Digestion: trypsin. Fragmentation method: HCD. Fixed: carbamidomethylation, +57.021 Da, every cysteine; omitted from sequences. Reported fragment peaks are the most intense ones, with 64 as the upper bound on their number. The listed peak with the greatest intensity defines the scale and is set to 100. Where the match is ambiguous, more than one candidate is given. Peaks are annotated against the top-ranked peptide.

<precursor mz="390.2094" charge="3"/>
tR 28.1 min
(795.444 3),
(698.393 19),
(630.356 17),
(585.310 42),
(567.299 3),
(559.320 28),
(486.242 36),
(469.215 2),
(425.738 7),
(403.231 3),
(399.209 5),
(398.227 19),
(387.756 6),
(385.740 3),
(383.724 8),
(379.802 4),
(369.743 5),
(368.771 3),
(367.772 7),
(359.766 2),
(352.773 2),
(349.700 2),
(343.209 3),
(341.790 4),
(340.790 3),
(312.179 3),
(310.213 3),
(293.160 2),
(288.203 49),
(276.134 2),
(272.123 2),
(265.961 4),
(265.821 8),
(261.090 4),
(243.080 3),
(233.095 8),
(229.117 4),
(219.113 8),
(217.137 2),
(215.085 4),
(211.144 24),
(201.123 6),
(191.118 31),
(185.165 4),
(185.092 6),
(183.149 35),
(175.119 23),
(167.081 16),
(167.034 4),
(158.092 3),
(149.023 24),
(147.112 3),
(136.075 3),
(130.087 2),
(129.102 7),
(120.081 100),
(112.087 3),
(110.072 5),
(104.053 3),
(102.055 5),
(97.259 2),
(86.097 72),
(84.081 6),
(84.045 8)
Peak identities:
m/z 175.119: y1+ +R
m/z 312.179: y2+ +H
m/z 399.209: y3+ +S
m/z 486.242: y4+ +S
m/z 585.310: y5+ +V
m/z 293.160: y5++
m/z 698.393: y6+ +L
m/z 349.700: y6++
m/z 795.444: y7+ +P
m/z 398.227: y7++
m/z 265.821: y7+++
m/z 261.090: b2+ +EM
m/z 158.092: y1-NH3+
m/z 469.215: y4-NH3+
m/z 567.299: y5-H2O+
m/z 243.080: b2-H2O+
m/z 102.055: a1+
m/z 233.095: a2+
m/z 310.213: int PLV
m/z 84.045: imm E-H2O
m/z 86.097: imm L/I
m/z 104.053: imm M
m/z 110.072: imm H
m/z 112.087: imm R-NH3
Peptide candidates:
  EMLPLVSSHR - 99%
Mods: none | Precursor error: -0.6 ppm | Explained intensity: 38% | Backbone bonds with an ion: 8 of 9 | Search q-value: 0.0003 | Order not fixed by the main ion series: E1-M2
Probable second peptide in the scan: FAGVDIR [z=2] - b2+ 219.113, b3+ 276.134, y2+ 288.203, y3+ 403.231, y5+ 559.320, y6+ 630.356